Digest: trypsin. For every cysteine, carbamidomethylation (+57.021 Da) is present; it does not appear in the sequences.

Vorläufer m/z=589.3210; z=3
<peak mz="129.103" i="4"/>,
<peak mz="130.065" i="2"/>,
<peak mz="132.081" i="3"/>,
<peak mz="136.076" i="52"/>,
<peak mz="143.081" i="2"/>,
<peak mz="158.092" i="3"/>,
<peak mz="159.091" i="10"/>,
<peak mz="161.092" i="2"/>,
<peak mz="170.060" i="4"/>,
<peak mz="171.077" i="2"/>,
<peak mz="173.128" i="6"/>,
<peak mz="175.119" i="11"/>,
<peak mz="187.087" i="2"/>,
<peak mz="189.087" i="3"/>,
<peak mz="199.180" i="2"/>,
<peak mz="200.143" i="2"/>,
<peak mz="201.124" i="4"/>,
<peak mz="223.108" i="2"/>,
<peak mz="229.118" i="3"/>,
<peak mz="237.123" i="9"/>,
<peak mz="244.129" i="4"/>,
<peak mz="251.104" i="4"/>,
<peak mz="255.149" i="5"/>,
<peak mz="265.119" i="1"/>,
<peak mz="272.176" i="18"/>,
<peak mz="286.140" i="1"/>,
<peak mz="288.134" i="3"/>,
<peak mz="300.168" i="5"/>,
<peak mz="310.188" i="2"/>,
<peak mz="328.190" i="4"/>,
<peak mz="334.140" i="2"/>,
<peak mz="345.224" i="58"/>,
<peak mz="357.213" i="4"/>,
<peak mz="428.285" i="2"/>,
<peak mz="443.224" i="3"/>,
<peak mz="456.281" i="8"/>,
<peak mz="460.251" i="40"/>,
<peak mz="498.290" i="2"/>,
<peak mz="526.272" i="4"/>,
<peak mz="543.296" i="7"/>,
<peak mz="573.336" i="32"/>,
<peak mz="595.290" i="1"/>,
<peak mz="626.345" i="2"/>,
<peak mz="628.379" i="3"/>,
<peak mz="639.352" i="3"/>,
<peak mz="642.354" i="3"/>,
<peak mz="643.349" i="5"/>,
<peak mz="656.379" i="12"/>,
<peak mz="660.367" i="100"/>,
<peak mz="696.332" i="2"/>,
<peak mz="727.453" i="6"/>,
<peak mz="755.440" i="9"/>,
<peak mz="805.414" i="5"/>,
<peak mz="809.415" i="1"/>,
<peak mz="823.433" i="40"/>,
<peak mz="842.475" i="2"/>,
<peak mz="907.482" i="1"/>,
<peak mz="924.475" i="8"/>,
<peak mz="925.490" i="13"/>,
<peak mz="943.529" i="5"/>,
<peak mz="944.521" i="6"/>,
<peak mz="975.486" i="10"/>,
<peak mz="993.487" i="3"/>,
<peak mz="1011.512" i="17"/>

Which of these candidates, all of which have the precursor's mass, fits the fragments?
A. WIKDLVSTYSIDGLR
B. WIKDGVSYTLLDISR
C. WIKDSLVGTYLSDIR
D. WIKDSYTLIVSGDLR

Best fit: A
Matched b and y ions stand at 14 for A, 3 for B, 5 for C and 4 for D.

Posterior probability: 99%
Fragment annotation: imm(Y) (136.076); y1-NH3 (158.092); imm(W) (159.091); int(ST-CO) (161.092); int(ST-H2O) (171.077); int(SI-CO) (173.128); y1 (175.119); int(ST) (189.087); int(SI) (201.124); int(YS-CO) (223.108); int(DL) (229.118); int(TY-CO) (237.123); int(KD) (244.129); int(YS) (251.104); int(TY) (265.119); a2 (272.176); int(IDG) (286.140); b2 (300.168); y3 (345.224); int(IKD) (357.213); y4-NH3 (443.224); int(KDLV) (456.281); y4 (460.251); b4-NH3 (526.272); b4 (543.296); y5 (573.336); a5 (628.379); b5-NH3 (639.352); y6-H2O (642.354); y6-NH3 (643.349); b5 (656.379); y6 (660.367); a6 (727.453); b6 (755.440); y7-H2O (805.414); y7 (823.433); b7 (842.475); y8 (924.475); b8 (943.529); y9-H2O (993.487); y9 (1011.512)